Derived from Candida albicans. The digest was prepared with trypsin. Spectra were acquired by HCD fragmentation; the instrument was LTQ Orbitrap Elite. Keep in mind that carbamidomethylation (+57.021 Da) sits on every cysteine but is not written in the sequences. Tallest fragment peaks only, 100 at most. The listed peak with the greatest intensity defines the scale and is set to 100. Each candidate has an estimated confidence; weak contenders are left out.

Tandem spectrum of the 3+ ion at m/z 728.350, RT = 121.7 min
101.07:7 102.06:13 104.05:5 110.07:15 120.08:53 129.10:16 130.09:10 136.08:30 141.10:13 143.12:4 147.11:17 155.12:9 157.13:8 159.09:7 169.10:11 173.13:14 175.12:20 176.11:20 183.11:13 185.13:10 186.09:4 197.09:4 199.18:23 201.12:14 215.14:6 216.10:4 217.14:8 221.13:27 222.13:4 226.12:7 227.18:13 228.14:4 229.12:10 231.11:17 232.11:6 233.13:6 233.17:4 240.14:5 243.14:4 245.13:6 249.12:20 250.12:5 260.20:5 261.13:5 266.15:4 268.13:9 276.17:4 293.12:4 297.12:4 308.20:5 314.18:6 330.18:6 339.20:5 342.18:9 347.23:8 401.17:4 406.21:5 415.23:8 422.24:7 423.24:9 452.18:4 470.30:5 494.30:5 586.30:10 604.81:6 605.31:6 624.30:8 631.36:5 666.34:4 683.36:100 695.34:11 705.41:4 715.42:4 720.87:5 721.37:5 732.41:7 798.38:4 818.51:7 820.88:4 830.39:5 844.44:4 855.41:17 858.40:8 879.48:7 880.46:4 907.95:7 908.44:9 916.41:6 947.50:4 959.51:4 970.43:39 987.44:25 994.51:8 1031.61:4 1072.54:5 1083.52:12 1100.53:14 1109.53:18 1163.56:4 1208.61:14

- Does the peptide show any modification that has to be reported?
  No modifications to list.

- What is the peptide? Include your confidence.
  APPLNSDYELIDGDPYFTR, probability 99%

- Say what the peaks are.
  175.12 y1; 276.17 y2; 423.24 y3; 586.30 y4; 683.36 y5; 342.18 y5++; 798.38 y6; 855.41 y7; 970.43 y8; 1083.52 y9; 169.10 b2; 266.15 b3; 695.34 b7; 858.40 b8; 987.44 b9; 1100.53 b10; 406.21 y3-NH3; 666.34 y5-NH3; 141.10 a2; 1072.54 a10; 308.20 int(PPL); 401.17 int(IDGD); 422.24 int(PPLN); 624.30 int(PPLNSD); 102.06 imm(E); 120.08 imm(F); 136.08 imm(Y)
Probably mixed in: FTVDDFTHFSLK, 2+, precursor 728.86. Ions: 147.11 y1; 249.12 b2; 260.20 y2; 347.23 y3; 494.30 y4; 631.36 y5; 732.41 y6; 879.48 y7; 994.51 y8; 1109.53 y9; 1208.61 y10